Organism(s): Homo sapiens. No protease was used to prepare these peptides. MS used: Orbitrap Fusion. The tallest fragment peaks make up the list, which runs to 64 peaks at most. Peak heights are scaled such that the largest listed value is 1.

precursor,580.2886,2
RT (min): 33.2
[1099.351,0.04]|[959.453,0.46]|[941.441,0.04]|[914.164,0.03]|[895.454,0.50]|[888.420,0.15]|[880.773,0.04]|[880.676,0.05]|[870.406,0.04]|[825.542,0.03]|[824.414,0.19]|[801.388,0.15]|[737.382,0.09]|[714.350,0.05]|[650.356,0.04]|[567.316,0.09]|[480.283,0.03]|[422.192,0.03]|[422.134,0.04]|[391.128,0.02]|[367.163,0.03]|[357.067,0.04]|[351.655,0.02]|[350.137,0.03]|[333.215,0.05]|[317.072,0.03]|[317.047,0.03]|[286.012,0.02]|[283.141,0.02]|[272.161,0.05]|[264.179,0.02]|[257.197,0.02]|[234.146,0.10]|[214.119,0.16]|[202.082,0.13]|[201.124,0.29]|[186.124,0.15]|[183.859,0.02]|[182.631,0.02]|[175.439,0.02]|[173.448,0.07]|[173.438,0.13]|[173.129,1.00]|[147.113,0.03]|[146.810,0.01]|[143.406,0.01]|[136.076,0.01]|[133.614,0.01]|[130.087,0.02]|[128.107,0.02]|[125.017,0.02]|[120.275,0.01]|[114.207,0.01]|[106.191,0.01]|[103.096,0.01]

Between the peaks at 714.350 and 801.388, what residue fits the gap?
The gap equals 87.038 and corresponds to serine (S), which has a residue mass of 87.032.

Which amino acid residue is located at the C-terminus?
K = lysine.

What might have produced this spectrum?
SIASSM[+15.9949]SFVSK
Confidence: 99%
Other possibilities: none

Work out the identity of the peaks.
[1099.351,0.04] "?"|[959.453,0.46] "y9"|[941.441,0.04] "y9-H2O"|[914.164,0.03] "?"|[895.454,0.50] "y9-CH4SO"|[888.420,0.15] "y8"|[880.773,0.04] "?"|[880.676,0.05] "?"|[870.406,0.04] "y8-H2O"|[825.542,0.03] "?"|[824.414,0.19] "y8-CH4SO"|[801.388,0.15] "y7"|[737.382,0.09] "y7-CH4SO"|[714.350,0.05] "y6"|[650.356,0.04] "y6-CH4SO"|[567.316,0.09] "y5"|[480.283,0.03] "y4"|[422.192,0.03] "?"|[422.134,0.04] "?"|[391.128,0.02] "?"|[367.163,0.03] "?"|[357.067,0.04] "?"|[351.655,0.02] "?"|[350.137,0.03] "?"|[333.215,0.05] "y3"|[317.072,0.03] "?"|[317.047,0.03] "?"|[286.012,0.02] "?"|[283.141,0.02] "?"|[272.161,0.05] "b3"|[264.179,0.02] "?"|[257.197,0.02] "?"|[234.146,0.10] "y2"|[214.119,0.16] "?"|[202.082,0.13] "?"|[201.124,0.29] "b2"|[186.124,0.15] "?"|[183.859,0.02] "?"|[182.631,0.02] "?"|[175.439,0.02] "?"|[173.448,0.07] "?"|[173.438,0.13] "?"|[173.129,1.00] "a2"|[147.113,0.03] "y1"|[146.810,0.01] "?"|[143.406,0.01] "?"|[136.076,0.01] "?"|[133.614,0.01] "?"|[130.087,0.02] "y1-NH3"|[128.107,0.02] "?"|[125.017,0.02] "?"|[120.275,0.01] "?"|[114.207,0.01] "?"|[106.191,0.01] "?"|[103.096,0.01] "?"

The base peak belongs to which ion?
Identity of m/z 173.129: a2 - the first 2 residues (SI), charge 1+, minus CO.

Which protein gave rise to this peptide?
Tetratricopeptide repeat protein 28 (TTC28, Q96AY4), residues 1997 to 2007.

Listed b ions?
b2 and b3.